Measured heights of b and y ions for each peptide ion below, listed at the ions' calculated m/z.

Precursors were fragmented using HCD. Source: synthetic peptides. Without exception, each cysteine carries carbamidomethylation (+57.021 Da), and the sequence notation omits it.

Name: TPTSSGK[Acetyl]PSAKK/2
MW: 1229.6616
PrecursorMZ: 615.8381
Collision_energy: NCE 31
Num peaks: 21
147.1128 13 y1
199.1077 43 b2
275.2078 10 y2
300.1554 11 b3
346.2449 2 y3
387.1874 5 b4
422.7480 3 y8++
466.2640 8 y9++
474.2195 3 b5
516.7878 30 y10++
530.3297 58 y5
565.3142 100 y11++
700.4352 8 y6
701.3464 12 b7
757.4567 32 y7
844.4887 42 y8
931.5208 59 y9
956.4683 3 b10
1032.5684 58 y10
1084.5634 3 b11
1129.6212 3 y11

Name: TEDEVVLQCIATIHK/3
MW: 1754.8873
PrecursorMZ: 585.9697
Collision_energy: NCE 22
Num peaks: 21
231.0975 24 b2
284.1717 3 y2
346.1245 5 b3
421.7313 2 y7++
475.1671 3 b4
485.7606 3 y8++
498.3035 4 y4
542.3026 7 y9++
569.3406 6 y5
574.2355 3 b5
591.8368 16 y10++
641.3710 13 y11++
673.3039 5 b6
682.4246 2 y6
705.8923 9 y12++
763.4058 100 y13++
827.9271 8 y14++
842.4553 7 y7
970.5139 5 y8
1074.4772 2 b9
1083.5979 3 y9

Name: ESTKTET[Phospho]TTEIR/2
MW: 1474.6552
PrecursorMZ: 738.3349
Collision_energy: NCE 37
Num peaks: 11
175.1190 77 y1
217.0819 9 b2
288.2030 100 y2
417.2456 14 y3
518.2933 26 y4
547.2722 16 b5
579.7737 11 y9++
619.3409 72 y5
630.2976 7 y10++
676.3148 12 b6
1030.4452 24 y8

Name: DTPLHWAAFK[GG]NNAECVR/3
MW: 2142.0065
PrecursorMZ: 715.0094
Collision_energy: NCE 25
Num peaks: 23
175.1190 26 y1
217.0819 25 b2
274.1874 7 y2
431.6954 10 y7++
434.2180 30 y3
552.7643 32 y8++
563.2606 65 y4
626.2986 32 y9++
634.2977 67 y5
641.3224 28 b10++
661.8171 15 y10++
698.3439 14 b11++
748.3406 60 y6
750.3569 16 b6
790.3754 28 y12++
821.3940 30 b7
858.9048 49 y13++
862.3836 100 y7
892.4312 49 b8
963.9732 67 y15++
1039.4996 49 b9
1104.5215 15 y8
1281.6375 11 b10

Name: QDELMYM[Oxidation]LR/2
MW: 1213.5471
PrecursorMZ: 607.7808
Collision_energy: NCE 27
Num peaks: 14
175.1190 8 y1
244.0928 17 b2
288.2030 9 y2
365.1747 4 y5++
373.1354 22 b3
421.7168 3 y6++
435.2384 22 y3
486.2195 6 b4
598.3018 100 y4
617.2599 2 b5
729.3422 89 y5
842.4263 28 y6
971.4689 23 y7
1086.4958 11 y8

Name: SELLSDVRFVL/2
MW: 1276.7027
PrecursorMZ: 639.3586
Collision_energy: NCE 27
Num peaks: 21
132.1019 5 y1
217.0819 65 b2
231.1703 4 y2
330.1660 72 b3
443.2500 12 b4
450.7429 8 b8++
474.7793 1 y8++
524.2771 6 b9++
530.2820 3 b5
531.3213 4 y9++
534.3398 9 y4
573.8113 3 b10++
633.4083 23 y5
645.3090 2 b6
748.4352 20 y6
835.4672 100 y7
900.4785 8 b8
948.5513 56 y8
1047.5470 19 b9
1061.6354 26 y9
1146.6154 7 b10

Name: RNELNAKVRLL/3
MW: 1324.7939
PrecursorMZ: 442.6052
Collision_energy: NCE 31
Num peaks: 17
132.1019 8 y1
245.1860 6 y2
271.1513 13 b2
314.7289 9 y5++
350.2474 10 y6++
400.1939 100 b3
401.2871 15 y3
463.2643 5 b8++
463.8109 5 y8++
500.3555 100 y4
513.2780 44 b4
541.3149 3 b9++
627.3209 42 b5
628.4504 39 y5
698.3580 18 b6
699.4875 30 y6
813.5305 19 y7

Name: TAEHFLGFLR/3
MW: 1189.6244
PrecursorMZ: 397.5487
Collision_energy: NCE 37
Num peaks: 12
173.0921 19 b2
175.1190 70 y1
220.1004 1 b4++
288.2030 23 y2
435.2714 13 y3
439.1936 14 b4
445.2558 11 y7++
492.2929 99 y4
586.2620 3 b5
605.3770 87 y5
752.4454 100 y6
889.5043 9 y7

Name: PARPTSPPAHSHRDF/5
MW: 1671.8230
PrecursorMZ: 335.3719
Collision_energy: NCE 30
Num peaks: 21
163.1028 3 b3++
166.0863 4 y1
169.0972 7 b2
211.6292 4 b4++
262.1530 28 b5++
266.7929 2 y6+++
305.6690 100 b6++
325.1983 15 b3
331.1562 5 y5++
354.1954 10 b7++
399.6857 50 y6++
435.2043 18 y7++
437.2143 9 y3
483.7307 33 y8++
523.2987 28 b5
532.2570 7 y9++
574.2732 27 y4
610.3307 19 b6
661.3052 79 y5
798.3641 13 y6
869.4012 9 y7

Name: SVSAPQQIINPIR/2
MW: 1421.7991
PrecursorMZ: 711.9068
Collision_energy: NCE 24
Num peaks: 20
175.1190 3 y1
187.1077 15 b2
274.1397 8 b3
345.1768 6 b4
385.2558 15 y3
499.2987 16 y4
539.8220 100 y9++
575.3406 16 y10++
612.3828 14 y5
618.8566 10 y11++
698.3468 2 b7
725.4669 8 y6
811.4308 2 b8
853.5254 8 y7
924.5149 2 b9
981.5840 4 y8
1038.5579 2 b10
1078.6367 51 y9
1149.6738 3 y10
1236.7059 9 y11